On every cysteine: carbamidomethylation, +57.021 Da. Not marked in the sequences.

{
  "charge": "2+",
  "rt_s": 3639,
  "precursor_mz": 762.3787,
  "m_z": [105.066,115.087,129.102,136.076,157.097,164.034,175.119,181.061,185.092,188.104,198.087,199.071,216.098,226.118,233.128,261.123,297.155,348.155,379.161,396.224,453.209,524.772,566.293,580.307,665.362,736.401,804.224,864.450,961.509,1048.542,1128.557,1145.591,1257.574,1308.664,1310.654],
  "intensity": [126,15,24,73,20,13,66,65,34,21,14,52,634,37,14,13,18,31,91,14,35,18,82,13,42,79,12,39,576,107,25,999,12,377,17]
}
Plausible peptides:
- SQYPSPQAVLYDR | firm
Molecular formula: C68H102N18O22
Calculated mass: 1522.7416 Da
Mass error: +0.8 ppm
Intensity explained: 92%
Bonds covered: 10 of 12
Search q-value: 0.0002
Precursor neutral mass: 1522.743 Da
Explained peaks:
- y1, 175.119
- y3, 453.209
- y4, 566.293
- y5, 665.362
- y6, 736.401
- y7, 864.450
- y8, 961.509
- y9, 1048.542
- y9 2+, 524.772
- y10, 1145.591
- y11, 1308.664
- b2, 216.098
- b3, 379.161
- b2-H2O, 198.087
- b2-NH3, 199.071
- a2, 188.104
- PS-CO internal, 157.097
- PS internal, 185.092
- PQ internal, 226.118
- YP-CO internal, 233.128
- YP internal, 261.123
- PQA internal, 297.155
- YPS internal, 348.155
- PQAV internal, 396.224
- PSPQAV internal, 580.307
- imm. Y, 136.076

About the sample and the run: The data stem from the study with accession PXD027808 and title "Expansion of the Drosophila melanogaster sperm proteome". Organism(s): Drosophila melanogaster. Sample conditions: strain: w1118; material: sperm from seminal vesicles; time: 7 days old; medium: cornmeal medium. enzyme=trypsin. Tandem mass spectra were obtained on Q Exactive.